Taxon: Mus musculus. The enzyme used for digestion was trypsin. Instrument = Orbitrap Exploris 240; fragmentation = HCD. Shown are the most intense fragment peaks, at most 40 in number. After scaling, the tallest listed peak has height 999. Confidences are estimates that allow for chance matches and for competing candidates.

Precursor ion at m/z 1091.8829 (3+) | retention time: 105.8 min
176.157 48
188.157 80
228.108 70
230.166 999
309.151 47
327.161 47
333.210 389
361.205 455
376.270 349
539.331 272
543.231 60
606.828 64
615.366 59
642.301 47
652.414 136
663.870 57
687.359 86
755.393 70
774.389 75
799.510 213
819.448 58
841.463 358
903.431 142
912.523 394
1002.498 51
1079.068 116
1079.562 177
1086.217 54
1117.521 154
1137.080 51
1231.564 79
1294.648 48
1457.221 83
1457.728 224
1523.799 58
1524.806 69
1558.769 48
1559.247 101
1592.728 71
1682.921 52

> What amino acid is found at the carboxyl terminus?
Lysine, symbol K.

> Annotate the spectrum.
376.270 (y1) | 539.331 (y2) | 652.414 (y3) | 912.523 (y5) | 841.463 (y12^2) | 1079.068 (y16^2) | 1457.221 (y23^2) | 361.205 (b1) | 687.359 (b4) | 774.389 (b5) | 903.431 (b6) | 1002.498 (b7) | 1117.521 (b8) | 1231.564 (b9) | 1592.728 (b12) | 333.210 (a1) | 1086.217 (prec-NH3^3) | 309.151 (int PTQ-H2O) | 327.161 (int PTQ) | 543.231 (int PTQSE) | 642.301 (int PTQSEV) | 230.166 (cleaved tag) | 1079.562 (y16^2 13C) | 1457.728 (y23^2 13C)

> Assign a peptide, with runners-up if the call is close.
#1 [TMT6plex]-MPTQSEVDNVFDTGLRDVQPYLYK[TMT6plex] | almost certain, 99%

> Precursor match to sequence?
That is an error of -16.0 ppm, since the calculated m/z is 1091.9004.

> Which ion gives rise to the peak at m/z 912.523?
The peak at m/z 912.523 is the ion y5, which here means the last 5 residues (PYLYK), charge 1+.